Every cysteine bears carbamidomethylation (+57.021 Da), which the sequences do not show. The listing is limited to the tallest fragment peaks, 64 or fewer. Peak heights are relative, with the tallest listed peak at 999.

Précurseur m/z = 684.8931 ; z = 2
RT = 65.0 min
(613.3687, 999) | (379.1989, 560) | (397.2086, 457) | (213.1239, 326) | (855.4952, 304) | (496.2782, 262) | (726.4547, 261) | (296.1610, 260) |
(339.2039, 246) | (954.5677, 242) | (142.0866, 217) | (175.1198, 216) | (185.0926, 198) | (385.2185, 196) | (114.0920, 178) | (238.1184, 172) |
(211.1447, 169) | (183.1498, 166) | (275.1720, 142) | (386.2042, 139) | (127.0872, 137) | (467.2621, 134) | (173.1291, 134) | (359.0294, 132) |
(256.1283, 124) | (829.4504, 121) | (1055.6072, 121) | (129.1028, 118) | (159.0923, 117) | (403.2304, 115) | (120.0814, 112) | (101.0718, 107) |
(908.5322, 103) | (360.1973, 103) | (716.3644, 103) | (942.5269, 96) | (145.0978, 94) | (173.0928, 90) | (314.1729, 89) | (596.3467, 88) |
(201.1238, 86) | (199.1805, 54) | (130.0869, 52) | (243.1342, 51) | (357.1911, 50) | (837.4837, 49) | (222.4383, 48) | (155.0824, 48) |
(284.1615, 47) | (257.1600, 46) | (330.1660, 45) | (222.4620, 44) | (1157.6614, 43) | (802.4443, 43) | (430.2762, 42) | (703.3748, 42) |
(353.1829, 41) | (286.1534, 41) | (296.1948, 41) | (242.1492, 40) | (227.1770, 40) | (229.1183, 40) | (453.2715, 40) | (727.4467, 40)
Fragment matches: 275.1720 -> y2, 403.2304 -> y3, 613.3687 -> y5, 726.4547 -> y6, 855.4952 -> y7, 954.5677 -> y8, 1055.6072 -> y9, 142.0866 -> b1, 213.1239 -> b2, 314.1729 -> b3, 129.1028 -> y1-H2O, 130.0869 -> y1-NH3, 257.1600 -> y2-H2O, 385.2185 -> y3-H2O, 386.2042 -> y3-NH3, 596.3467 -> y5-NH3, 837.4837 -> y7-H2O, 296.1610 -> b3-H2O, 397.2086 -> b4-H2O, 496.2782 -> b5-H2O, 114.0920 -> a1, 145.0978 -> int. AT-CO, 155.0824 -> int. AT-H2O, 173.0928 -> int. AT, 173.1291 -> int. TV-CO, 183.1498 -> int. LP-CO, 201.1238 -> int. TV, 211.1447 -> int. LP, 229.1183 -> int. VE, 242.1492 -> int. LQ, 243.1342 -> int. EL, 330.1660 -> int. TVE, 339.2039 -> int. PLQ, 453.2715 -> int. ELPL, 467.2621 -> int. PLQQ, 101.0718 -> immonium Q
Ranking:
1. [+42.0106]-VATTVELPLQQK, probability 99%
Modified residues: acetylation on the N-terminus
Mass error: +4.1 ppm
Explained intensity: 68%
Cleavages seen: 9 of 11
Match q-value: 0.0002
Protein: Aminotransferase class V domain-containing protein (SMACR_07302, A0A8S8ZNT8)
Position in protein: 2-13
Observed mass: 1367.772 Da
Order taken from the database: P8-L9, Q11-K12

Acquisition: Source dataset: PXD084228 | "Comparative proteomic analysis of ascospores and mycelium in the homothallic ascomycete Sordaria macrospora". Sample: Sordaria macrospora. The sample: genotype: wild type; medium: SWG medium. Protein digestion was performed with trypsin. Instrument: Q Exactive HF, HCD.